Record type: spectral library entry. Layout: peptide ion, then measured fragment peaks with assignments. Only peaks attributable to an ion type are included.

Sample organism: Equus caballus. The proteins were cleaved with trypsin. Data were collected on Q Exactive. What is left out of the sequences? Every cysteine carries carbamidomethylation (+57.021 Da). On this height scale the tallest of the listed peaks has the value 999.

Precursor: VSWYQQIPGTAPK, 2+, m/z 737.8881
130.087	122	y1-NH3
136.076	408	immonium Y
147.113	127	y1
155.082	41	int(PG)
159.092	999	immonium W
169.097	49	b2-H2O
187.108	51	b2
226.155	83	y2-H2O
238.119	48	int(PGT-H2O)
244.166	339	y2
246.124	63	int(SW-CO)
256.109	53	int(SW-H2O)
256.130	51	int(PGT)
257.124	84	int(QQ)
274.119	104	int(SW)
292.129	95	int(YQ)
315.203	58	y3
327.166	119	int(PGTA)
355.178	139	b3-H2O
420.188	45	int(YQQ)
552.315	58	y6-H2O
570.325	622	y6
683.410	67	y7
811.467	50	y8
922.497	52	y9-NH3
939.527	52	y9
1102.581	47	y10
Assignment confidence: very strong